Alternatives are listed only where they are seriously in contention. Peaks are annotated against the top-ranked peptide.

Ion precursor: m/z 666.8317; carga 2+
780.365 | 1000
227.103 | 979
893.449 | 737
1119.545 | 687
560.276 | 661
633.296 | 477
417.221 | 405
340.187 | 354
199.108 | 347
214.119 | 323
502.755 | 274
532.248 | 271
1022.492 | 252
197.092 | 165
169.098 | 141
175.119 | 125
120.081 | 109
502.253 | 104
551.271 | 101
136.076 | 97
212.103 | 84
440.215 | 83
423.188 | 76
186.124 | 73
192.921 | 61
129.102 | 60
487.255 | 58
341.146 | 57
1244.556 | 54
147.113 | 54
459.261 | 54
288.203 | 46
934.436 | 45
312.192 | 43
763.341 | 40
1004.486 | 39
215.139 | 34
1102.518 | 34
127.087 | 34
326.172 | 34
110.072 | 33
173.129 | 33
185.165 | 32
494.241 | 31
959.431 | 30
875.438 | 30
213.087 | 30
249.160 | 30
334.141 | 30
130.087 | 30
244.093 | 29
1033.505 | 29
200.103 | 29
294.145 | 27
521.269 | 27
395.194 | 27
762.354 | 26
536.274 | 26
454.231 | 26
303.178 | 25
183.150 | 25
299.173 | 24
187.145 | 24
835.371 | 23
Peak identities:
175.12,y1+
303.18,y2+
417.22,y3+
532.25,y4+
633.30,y5+
780.37,y6+
893.45,y7+
1022.49,y8+
1119.55,y9+
560.28,y9++
214.12,b2+
440.22,b4+
762.35,y6-H2O+
763.34,y6-NH3+
875.44,y7-H2O+
1004.49,y8-H2O+
1102.52,y9-NH3+
551.27,y9-H2O++
197.09,b2-NH3+
294.15,b3-NH3+
423.19,b4-NH3+
536.27,b5-NH3+
186.12,a2+
199.11,internal PE-CO
212.10,internal NP
227.10,internal PE
340.19,internal PEI
341.15,internal NPE
454.23,internal NPEI
487.26,internal PEIF
120.08,F immonium
Putative peptide: VNPEIFTN(deam)NQR
Est. probability: 0.98
Modified residues: deamidation on N8; Error: +1.4 ppm; Intensity explained: 82%; Protein match: Sciellin (SCEL, O95171); Residues: 494-504; Species: Homo sapiens; Neutral mass: 1331.649 Da; Residues whose order the peaks leave open: V1-N2

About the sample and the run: Taxon: Homo sapiens. Sample conditions: material: saliva; clinical group: healthy; fraction: 1. Proteins were cut into peptides with trypsin. Precursors were fragmented using HCD.